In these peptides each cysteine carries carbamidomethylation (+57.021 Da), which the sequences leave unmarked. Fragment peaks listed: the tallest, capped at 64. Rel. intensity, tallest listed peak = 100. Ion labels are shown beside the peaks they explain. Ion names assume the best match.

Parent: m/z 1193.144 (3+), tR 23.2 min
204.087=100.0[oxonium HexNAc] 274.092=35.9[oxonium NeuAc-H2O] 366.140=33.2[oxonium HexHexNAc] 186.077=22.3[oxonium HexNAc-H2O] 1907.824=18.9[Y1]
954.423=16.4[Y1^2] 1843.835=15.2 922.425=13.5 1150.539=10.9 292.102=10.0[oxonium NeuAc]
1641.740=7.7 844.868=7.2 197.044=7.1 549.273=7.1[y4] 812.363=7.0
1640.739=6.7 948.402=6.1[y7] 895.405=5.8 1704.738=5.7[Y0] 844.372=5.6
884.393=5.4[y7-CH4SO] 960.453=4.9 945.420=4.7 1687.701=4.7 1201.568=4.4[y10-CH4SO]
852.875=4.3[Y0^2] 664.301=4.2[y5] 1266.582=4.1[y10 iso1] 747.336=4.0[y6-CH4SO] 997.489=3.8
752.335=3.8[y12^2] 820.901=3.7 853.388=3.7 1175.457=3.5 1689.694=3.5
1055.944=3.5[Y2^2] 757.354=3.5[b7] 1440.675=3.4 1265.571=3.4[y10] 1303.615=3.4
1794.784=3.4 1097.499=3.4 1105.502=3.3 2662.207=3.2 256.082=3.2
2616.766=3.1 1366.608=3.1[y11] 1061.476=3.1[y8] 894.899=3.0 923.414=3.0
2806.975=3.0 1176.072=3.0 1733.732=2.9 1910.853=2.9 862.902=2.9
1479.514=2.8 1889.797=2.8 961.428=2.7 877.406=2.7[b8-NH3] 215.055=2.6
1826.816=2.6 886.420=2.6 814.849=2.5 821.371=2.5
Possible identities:
1. SN[Glycan:HexNAc3Hex6NeuAc1]HTGFLHM[Oxidation]DCEIK: strong, 90%
Mods: an N-glycan of composition HexNAc3Hex6NeuAc1 on N2 and oxidation on M9; Chemical formula: C142H225N25O77S2; Monoisotopic mass: 3576.3901 Da; Matched intensity: 62%; Bond coverage: 7 of 13; Precursor neutral mass: 3576.410 Da

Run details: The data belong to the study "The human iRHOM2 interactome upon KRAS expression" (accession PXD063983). The origin of the sample is Homo sapiens. Sample conditions: material: cells (anti-HA immunoprecipitate); genotype: HA-iRhom2 wild type; treatment: GFP control; medium: DMEM high glucose with 10% FBS; extract: anti-HA pull-down, on-bead tryptic digest. Digest: trypsin. Note that the data were acquired on Q Exactive with HCD fragmentation.